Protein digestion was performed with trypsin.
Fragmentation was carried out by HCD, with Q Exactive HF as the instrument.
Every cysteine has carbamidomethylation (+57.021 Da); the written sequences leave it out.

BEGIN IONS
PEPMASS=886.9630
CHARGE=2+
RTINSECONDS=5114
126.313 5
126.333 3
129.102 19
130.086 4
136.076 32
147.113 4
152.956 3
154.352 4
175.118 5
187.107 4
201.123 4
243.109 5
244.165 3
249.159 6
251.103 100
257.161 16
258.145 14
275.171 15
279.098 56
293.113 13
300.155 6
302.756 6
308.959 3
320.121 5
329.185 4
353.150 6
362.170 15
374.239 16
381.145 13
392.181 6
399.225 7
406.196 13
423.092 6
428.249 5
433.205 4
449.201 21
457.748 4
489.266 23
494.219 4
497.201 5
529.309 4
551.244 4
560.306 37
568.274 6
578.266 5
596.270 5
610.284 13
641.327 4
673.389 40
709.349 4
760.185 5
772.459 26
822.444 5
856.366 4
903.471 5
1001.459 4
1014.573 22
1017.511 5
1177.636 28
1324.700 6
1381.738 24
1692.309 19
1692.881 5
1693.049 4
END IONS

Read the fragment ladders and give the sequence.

In neutral form, the 2+ precursor at m/z 886.9630 has a mass of 1771.911 Da.

y ladder from the C-terminus, baseline water + proton = 19.018:
y1 147.113: +128.095 = K
y2 275.171: +128.058 = Q
y3 374.239: +99.068 = V
y4 489.266: +115.027 = D
y5 560.306: +71.040 = A
y6 673.389: +113.083 = L/I
y7 772.459: +99.070 = V
y9 1014.573: +242.114 = maybe E + L/I, or N + Q; order not shown
y10 1177.636: +163.063 = Y
y11 1324.700: +147.064 = F
y12 1381.738: +57.038 = G
Beyond the last y ion, up to the whole peptide (MH+): 391.18 = residues not identified by this step

For the b series, read from the N-terminus and start from a proton (1.007):
b2 279.098: +278.091 = maybe D + Y, or F + M, or M + M(+15.99); order not shown
b3 392.181: +113.083 = L/I
b4 449.201: +57.020 = G
b5 596.270: +147.069 = F
b ion 1001.459: +405.189 = residues not identified by this step

That gives [gap 278.091]LGFY[gap 242.114]VLADVQK; these steps do not settle the rest. Read L as L or I.

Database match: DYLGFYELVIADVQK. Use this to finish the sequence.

Gap 278.091 -> DY (278.090)
Gap 242.114 -> EL (242.127)
The whole peptide comes to 1771.903 Da, against 1771.911 measured.

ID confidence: 99%
Assigned peaks: 251.103: a2+, 279.098: b2+, 673.389: y6+, 560.306: y5+, 136.076: Y immonium, 1177.636: y10+, 772.459: y7+, 1381.738: y12+, 489.266: y4+, 1014.573: y9+, 449.201: b4+, 129.102: y1-H2O+, 374.239: y3+, 257.161: y2-H2O+, 275.171: y2+, 258.145: y2-NH3+, 293.113: int. YE, 406.196: int. YEL, 399.225: int. VIAD, 568.274: a5+, 1324.700: y11+, 392.181: b3+, 300.155: int. IAD, 497.201: int. GFYE, 578.266: b5-H2O+, 596.270: b5+, 130.086: y1-NH3+, 1001.459: b8+, 147.113: y1+